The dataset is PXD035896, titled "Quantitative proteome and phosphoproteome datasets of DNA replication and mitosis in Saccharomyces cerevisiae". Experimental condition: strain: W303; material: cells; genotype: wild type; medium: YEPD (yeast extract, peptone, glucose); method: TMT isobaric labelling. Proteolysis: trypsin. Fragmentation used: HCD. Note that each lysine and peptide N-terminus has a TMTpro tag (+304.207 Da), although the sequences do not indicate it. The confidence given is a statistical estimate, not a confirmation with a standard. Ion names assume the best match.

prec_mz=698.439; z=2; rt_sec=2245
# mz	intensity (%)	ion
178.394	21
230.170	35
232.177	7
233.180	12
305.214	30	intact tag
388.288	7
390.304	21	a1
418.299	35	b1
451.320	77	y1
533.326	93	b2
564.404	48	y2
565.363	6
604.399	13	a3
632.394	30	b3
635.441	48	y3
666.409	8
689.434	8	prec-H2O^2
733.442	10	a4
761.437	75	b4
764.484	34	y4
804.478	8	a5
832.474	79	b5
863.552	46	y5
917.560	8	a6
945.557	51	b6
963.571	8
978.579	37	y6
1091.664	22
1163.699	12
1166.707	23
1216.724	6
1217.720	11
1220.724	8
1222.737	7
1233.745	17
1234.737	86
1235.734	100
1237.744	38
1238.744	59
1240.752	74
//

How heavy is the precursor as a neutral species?
From (m/z − 1.00728) × 2 we get 1394.863 Da.

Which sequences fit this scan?
1. LDVEALK - secure